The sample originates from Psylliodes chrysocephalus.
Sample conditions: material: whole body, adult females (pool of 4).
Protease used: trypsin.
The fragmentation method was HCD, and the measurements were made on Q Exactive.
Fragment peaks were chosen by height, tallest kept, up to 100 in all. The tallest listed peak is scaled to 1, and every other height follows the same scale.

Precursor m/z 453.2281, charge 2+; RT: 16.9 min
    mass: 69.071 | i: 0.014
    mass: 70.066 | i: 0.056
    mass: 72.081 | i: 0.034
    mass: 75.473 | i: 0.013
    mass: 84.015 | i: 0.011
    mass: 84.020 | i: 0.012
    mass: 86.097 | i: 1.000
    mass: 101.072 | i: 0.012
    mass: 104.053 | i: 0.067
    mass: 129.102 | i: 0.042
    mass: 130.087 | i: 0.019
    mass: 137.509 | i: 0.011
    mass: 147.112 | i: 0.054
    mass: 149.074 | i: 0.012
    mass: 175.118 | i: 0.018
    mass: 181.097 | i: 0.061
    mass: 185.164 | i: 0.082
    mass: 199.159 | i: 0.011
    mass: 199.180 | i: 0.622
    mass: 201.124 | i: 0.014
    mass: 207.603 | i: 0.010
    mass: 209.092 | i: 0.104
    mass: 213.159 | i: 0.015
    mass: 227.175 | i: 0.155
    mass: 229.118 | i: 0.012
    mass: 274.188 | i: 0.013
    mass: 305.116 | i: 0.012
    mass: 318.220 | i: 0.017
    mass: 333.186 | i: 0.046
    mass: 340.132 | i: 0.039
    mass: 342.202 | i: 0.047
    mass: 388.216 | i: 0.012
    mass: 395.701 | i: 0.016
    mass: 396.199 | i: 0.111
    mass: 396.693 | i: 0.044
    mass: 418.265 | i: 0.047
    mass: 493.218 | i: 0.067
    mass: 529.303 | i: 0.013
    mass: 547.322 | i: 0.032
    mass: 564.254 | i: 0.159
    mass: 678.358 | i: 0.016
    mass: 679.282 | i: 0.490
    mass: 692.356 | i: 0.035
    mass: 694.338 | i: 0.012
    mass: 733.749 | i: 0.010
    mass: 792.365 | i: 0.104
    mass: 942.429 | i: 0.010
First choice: ILDAC[+57.0215]GTR (99%)
Mods: carbamidomethylation on C5
Elemental formula: C36H64N12O13S
Calculated monoisotopic mass: 904.4437 Da
Intensity explained: 72%
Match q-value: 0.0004
Protein match: Uncharacterized protein (PSYICH_LOCUS9930, A0A9P0CXQ2)
Protein positions: 100-107
Residues the ladder does not order: G6-T7
Fragment annotation:
86.097	L/I immonium
175.118	y1
199.180	a2
201.124	int LD-CO
227.175	b2
229.118	int LD
333.186	y3
342.202	b3
493.218	y4
564.254	y5
679.282	y6
792.365	y7